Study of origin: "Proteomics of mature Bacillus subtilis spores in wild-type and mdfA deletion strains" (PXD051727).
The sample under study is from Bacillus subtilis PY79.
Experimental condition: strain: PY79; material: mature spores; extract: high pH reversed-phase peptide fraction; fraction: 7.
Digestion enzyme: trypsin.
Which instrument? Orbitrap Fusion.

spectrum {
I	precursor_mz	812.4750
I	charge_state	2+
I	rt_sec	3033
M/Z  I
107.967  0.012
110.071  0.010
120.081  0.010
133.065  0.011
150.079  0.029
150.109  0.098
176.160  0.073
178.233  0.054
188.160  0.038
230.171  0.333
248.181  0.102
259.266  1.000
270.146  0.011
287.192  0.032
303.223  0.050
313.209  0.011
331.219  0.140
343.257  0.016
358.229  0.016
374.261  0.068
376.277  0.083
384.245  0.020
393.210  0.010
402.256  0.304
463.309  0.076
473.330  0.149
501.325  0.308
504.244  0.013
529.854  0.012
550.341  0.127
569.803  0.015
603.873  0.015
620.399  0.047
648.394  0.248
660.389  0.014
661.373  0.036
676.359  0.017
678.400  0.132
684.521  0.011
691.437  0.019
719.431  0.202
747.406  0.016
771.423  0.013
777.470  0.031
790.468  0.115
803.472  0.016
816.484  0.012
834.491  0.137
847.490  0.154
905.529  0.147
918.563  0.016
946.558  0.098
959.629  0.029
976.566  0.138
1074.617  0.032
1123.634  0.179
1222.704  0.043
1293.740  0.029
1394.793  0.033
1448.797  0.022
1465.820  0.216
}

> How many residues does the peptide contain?
12 residues.

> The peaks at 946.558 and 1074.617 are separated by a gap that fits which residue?
The spacing of 128.059 matches glutamine (Q), whose residue mass is 128.059.

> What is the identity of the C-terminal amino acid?
K = lysine.

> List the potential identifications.
(tmt)-TAVFAAGVQSSK(tmt) [99%]

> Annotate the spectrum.
tag ion at 230.171, b(3) at 501.325, b(2) at 402.256, b(4) at 648.394, b(5) at 719.431, y(9) at 1123.634, b(7) at 847.490, a(3) at 473.330, y(7) at 905.529, b(1) at 331.219, y(8) at 976.566, y(6) at 834.491, y(4) at 678.400, y(3) at 550.341, b(6) at 790.468, b(8) at 946.558, y(1) at 376.277, y(2) at 463.309, a(2) at 374.261, a(1) at 303.223, a(4) at 620.399, y(10) at 1222.704, y(4)-NH3 at 661.373, b(9) at 1074.617, y(5) at 777.470, y(11) at 1293.740, b(2)-H2O at 384.245, a(5) at 691.437, a(8) at 918.563, prec-H2O(2+) at 803.472, y(4)-H2O at 660.389, y(6)-H2O at 816.484, F immonium at 120.081

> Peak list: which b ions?
b1, b2, b3, b4, b5, b6, b7, b8 and b9.

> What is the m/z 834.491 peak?
That peak, m/z 834.491, is y(6): the last 6 residues (GVQSSK), charge 1+.

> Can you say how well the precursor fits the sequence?
Calculated m/z: 812.4772; error: -2.6 ppm.